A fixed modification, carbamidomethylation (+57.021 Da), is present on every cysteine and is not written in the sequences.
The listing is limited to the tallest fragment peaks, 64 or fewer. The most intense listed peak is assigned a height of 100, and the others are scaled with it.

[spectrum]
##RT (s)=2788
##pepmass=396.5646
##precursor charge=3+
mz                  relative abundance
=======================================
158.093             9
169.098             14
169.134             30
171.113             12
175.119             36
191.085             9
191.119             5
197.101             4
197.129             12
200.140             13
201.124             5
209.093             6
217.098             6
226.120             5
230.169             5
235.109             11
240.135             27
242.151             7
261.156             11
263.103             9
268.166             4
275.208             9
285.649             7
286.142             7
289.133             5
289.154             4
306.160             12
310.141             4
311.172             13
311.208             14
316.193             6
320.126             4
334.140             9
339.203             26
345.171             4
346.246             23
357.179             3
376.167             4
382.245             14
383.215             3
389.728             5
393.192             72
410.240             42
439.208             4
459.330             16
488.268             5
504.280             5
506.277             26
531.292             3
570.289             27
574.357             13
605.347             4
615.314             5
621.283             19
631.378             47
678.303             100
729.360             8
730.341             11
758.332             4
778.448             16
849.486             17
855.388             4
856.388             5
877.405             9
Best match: PAAVAFGDIAKK [0.99]
Mods: none
Precursor error: +0.8 ppm
Matched intensity: 37%
From protein: Uncharacterized protein (CHLRE_01g013700v5, A8HPF4)
Position in protein: 2-13
Protein's organism: Chlamydomonas reinhardtii
Observed mass: 1186.672 Da
Order taken from the database: P1-A2
Marked peaks:
m/z 631.378: y_6
m/z 410.240: b_5
m/z 240.135: b_3
m/z 339.203: b_4
m/z 346.246: y_3
m/z 849.486: y_8
m/z 459.330: y_4
m/z 778.448: y_7
m/z 382.245: a_5
m/z 169.098: b_2
m/z 311.208: a_4
m/z 574.357: y_5
m/z 275.208: y_2
m/z 729.360: b_8
m/z 286.142: int GDI
m/z 242.151: int AAV
m/z 316.193: y_6(2+)
m/z 389.728: y_7(2+)
m/z 230.169: y_4(2+)
m/z 320.126: int FGD
m/z 357.179: int GDIA

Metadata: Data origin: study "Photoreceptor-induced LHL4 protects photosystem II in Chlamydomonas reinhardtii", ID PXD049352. The sample originates from Chlamydomonas reinhardtii. Protein digestion was performed with trypsin. The spectra were recorded on Orbitrap Exploris 480.